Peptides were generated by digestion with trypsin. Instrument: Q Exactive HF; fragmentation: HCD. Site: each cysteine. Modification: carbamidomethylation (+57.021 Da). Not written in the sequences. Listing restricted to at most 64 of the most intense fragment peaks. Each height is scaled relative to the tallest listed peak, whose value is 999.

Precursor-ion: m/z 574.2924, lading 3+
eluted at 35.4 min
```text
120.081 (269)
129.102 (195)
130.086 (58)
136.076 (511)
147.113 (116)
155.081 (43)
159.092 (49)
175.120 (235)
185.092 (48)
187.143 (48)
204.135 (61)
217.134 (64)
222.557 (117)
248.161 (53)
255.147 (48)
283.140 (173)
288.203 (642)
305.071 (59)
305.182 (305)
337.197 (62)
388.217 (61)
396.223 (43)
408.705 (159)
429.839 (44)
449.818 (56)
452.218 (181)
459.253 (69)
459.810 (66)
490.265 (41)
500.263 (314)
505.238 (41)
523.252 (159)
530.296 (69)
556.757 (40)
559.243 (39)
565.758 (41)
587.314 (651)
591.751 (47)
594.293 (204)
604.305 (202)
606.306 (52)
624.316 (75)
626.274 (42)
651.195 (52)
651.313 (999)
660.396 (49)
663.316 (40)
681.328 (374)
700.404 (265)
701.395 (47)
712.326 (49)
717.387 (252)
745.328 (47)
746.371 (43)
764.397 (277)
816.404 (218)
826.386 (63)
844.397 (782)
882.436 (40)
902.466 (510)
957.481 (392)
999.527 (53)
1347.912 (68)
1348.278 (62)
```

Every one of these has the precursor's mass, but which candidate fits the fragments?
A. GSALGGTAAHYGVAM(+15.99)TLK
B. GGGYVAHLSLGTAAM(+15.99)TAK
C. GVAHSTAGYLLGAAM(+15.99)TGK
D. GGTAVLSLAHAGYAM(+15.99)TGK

The answer is GVAHSTAGYLLGAAM(+15.99)TGK, option C. The matched b and y ions number 1 for A, 2 for B, 11 for C and 5 for D.

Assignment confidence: 99%
Matched peaks:
651.313,y7
844.397,b9
587.314,y7-64
136.076,imm Y
957.481,b10
681.328,b8
305.182,y3
764.397,y8
700.404,y8-64
816.404,a9
594.293,y6
129.102,a2
523.252,y5
147.113,y1
624.316,b7
530.296,y6-64
826.386,b9-18
204.135,y2
388.217,y4-64
130.086,y1-17
606.306,b7-18
505.238,y5-18
663.316,b8-18